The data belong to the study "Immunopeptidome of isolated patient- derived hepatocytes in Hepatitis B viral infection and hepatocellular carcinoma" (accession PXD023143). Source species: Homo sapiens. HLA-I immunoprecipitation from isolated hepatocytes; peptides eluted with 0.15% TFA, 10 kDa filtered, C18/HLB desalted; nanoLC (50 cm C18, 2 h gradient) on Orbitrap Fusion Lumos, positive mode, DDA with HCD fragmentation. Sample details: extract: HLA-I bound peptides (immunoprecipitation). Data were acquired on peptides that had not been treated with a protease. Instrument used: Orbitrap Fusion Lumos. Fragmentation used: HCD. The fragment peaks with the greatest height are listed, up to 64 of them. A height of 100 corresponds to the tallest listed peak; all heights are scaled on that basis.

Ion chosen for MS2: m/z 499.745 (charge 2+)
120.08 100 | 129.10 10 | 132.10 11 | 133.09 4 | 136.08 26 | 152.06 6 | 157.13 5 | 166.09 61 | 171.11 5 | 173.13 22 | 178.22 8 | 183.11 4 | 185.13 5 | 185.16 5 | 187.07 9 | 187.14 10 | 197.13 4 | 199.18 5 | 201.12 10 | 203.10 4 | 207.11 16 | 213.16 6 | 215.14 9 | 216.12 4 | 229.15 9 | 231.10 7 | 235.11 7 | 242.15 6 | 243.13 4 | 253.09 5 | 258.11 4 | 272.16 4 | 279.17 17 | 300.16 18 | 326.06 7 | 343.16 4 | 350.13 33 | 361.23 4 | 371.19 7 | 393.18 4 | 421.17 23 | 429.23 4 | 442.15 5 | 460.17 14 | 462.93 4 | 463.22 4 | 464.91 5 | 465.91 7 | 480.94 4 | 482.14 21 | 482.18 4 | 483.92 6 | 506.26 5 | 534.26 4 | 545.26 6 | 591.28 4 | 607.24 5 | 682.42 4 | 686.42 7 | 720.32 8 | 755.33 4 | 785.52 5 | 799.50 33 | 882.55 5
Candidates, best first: {"AYDAIGELF": "95%"}
Modifications: none | Elemental formula: C47H67N9O15 | Theoretical neutral mass: 997.4757 Da | Source protein: Sorting nexin-18 (SNX18, Q96RF0) | Residues: 499-507 | Species: Homo sapiens | Observed mass: 997.475 Da | Residues whose order the peaks leave open: A1-Y2
Assignments:
120.08 100 [Imm-F] | 129.10 10 [unknown] | 132.10 11 [unknown] | 133.09 4 [unknown] | 136.08 26 [Imm-Y] | 152.06 6 [unknown] | 157.13 5 [internal AI-CO] | 166.09 61 [y1] | 171.11 5 [internal IG] | 173.13 22 [unknown] | 178.22 8 [unknown] | 183.11 4 [unknown] | 185.13 5 [internal AI] | 185.16 5 [unknown] | 187.07 9 [internal DA] | 187.14 10 [unknown] | 197.13 4 [unknown] | 199.18 5 [unknown] | 201.12 10 [unknown] | 203.10 4 [unknown] | 207.11 16 [a2] | 213.16 6 [unknown] | 215.14 9 [internal EL-CO] | 216.12 4 [unknown] | 229.15 9 [unknown] | 231.10 7 [unknown] | 235.11 7 [b2] | 242.15 6 [internal AIG] | 243.13 4 [internal EL] | 253.09 5 [unknown] | 258.11 4 [unknown] | 272.16 4 [unknown] | 279.17 17 [y2] | 300.16 18 [internal DAI] | 326.06 7 [unknown] | 343.16 4 [unknown] | 350.13 33 [b3] | 361.23 4 [unknown] | 371.19 7 [internal AIGE] | 393.18 4 [a4] | 421.17 23 [b4] | 429.23 4 [unknown] | 442.15 5 [unknown] | 460.17 14 [unknown] | 462.93 4 [unknown] | 463.22 4 [internal YDAI] | 464.91 5 [unknown] | 465.91 7 [unknown] | 480.94 4 [unknown] | 482.14 21 [unknown] | 482.18 4 [unknown] | 483.92 6 [unknown] | 506.26 5 [a5] | 534.26 4 [b5] | 545.26 6 [unknown] | 591.28 4 [b6] | 607.24 5 [unknown] | 682.42 4 [unknown] | 686.42 7 [unknown] | 720.32 8 [b7] | 755.33 4 [unknown] | 785.52 5 [unknown] | 799.50 33 [unknown] | 882.55 5 [unknown]